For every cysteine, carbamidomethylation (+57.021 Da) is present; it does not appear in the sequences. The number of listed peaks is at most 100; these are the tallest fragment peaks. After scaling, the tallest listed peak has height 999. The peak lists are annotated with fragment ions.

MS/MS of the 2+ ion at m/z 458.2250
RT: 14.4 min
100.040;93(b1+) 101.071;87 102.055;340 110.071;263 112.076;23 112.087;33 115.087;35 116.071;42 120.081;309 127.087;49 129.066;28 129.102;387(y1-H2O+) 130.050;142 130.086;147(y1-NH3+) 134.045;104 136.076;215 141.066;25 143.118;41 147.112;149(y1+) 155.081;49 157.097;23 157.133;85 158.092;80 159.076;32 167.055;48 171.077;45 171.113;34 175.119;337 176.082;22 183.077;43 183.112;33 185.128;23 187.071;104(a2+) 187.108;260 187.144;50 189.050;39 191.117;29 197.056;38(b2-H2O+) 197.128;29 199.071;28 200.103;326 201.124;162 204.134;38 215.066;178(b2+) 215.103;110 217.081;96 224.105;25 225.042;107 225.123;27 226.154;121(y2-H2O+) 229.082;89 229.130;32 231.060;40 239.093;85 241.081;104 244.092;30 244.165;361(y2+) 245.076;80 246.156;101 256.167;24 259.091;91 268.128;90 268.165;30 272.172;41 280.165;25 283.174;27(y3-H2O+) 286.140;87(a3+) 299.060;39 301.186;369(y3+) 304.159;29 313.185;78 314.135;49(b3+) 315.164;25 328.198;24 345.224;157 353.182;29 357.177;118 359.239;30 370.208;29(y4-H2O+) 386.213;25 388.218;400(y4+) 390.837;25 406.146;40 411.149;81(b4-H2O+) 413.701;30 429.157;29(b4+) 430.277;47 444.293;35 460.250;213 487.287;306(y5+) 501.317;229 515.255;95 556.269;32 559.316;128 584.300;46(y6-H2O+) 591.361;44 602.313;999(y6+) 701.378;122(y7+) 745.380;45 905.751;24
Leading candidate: [+42.0106]-GDVDVSGPK (confidence 99%)
Calculated mass: 914.4345 Da | Intensity explained: 39% | Bond coverage: 8 of 8 | Protein match: Neuroblast differentiation-associated protein AHNAK (AHNAK, Q09666) | Position in protein: 3309-3317 | Species: Homo sapiens | Measured neutral mass: 914.435 Da

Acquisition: The sample is from Homo sapiens. Sample details: run type: fraction series; material: post-mortem brain tissue; clinical group: dementia; fraction: ERLIC fraction 17. Digestion: trypsin. Precursors were fragmented using HCD.